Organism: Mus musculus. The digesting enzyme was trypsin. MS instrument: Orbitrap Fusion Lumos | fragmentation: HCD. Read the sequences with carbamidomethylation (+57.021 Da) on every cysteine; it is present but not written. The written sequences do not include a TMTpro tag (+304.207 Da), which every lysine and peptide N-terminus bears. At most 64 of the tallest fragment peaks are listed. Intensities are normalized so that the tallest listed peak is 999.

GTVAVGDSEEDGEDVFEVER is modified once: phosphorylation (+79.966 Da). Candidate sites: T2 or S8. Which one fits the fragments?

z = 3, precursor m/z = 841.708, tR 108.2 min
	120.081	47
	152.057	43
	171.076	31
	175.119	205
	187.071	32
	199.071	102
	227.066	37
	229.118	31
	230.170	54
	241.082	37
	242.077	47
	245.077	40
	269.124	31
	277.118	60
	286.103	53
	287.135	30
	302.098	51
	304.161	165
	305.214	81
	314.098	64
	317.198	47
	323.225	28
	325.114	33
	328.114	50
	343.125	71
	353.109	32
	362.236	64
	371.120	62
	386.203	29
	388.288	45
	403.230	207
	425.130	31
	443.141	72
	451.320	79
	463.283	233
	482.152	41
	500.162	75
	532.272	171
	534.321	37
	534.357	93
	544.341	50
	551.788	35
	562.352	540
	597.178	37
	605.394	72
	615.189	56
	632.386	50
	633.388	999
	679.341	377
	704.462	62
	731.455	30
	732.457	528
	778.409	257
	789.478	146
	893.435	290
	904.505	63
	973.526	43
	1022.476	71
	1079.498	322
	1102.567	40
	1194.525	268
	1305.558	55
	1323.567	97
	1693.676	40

Site assignment: S8 (GTVAVGDS(ph)EEDGEDVFEVER). S8 accounts for b3 at 562.352, b4 at 633.388 and b5 at 732.457, which T2 cannot do.

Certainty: confident
Ion assignments:
120.081 immonium F
175.119 y1
187.071 internal GE
227.066 internal ED-H2O
229.118 internal EV
245.077 internal ED
277.118 internal FE
287.135 y2-NH3
302.098 internal EDG
304.161 y2
305.214 cleaved tag
362.236 b1
386.203 y3-NH3
403.230 y3
463.283 b2
532.272 y4
534.357 a3
544.341 b3-H2O
562.352 b3
605.394 a4
633.388 b4
679.341 y5
704.462 a5
732.457 b5
778.409 y6
789.478 b6
893.435 y7
904.505 b7
973.526 b8-H3PO4
1022.476 y8
1079.498 y9
1102.567 b9-H3PO4
1194.525 y10
1305.558 y11-H2O
1323.567 y11
1693.676 y15-H3PO4